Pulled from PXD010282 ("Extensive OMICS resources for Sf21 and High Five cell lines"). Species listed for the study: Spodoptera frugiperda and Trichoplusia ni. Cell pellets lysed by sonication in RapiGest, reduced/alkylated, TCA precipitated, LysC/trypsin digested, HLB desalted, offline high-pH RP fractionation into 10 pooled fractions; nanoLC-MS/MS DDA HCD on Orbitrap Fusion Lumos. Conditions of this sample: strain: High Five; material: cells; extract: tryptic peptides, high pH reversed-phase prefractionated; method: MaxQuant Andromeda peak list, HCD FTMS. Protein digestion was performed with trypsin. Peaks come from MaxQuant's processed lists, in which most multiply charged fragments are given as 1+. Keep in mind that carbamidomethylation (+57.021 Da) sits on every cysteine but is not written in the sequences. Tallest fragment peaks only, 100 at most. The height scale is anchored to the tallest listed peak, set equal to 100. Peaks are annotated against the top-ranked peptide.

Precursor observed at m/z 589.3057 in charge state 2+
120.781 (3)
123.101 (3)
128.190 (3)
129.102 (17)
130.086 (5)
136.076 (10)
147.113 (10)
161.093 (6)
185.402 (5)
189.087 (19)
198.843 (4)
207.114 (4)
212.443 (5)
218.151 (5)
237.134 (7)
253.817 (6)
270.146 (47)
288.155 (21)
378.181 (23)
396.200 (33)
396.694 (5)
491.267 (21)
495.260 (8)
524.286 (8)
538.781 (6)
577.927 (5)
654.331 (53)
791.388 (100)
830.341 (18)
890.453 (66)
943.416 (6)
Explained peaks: y(1) +K = 147.113, y(2) +A = 218.151, y(3) +C = 378.181, y(4) +I = 491.267, y(5) +Y = 654.331, y(6) +H = 791.388, y(6)²⁺ = 396.200, y(7) +V = 890.453, y(8)²⁺ +V = 495.260, y(9)²⁺ +S = 538.781, b(2) +TS = 189.087, b(3) +V = 288.155, b(5) +VH = 524.286, y(1)-H2O = 129.102, y(1)-NH3 = 130.086, b(3)-H2O = 270.146, a(2) = 161.093, internal-VH = 237.134, imm Y = 136.076
Proposed peptide: TSVVHYICAK
Estimated probability: 99%
Modifications: only the fixed ones | Monoisotopic mass: 1176.5961 Da | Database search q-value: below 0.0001 | Neutral mass: 1176.597 Da | Order taken from the database: none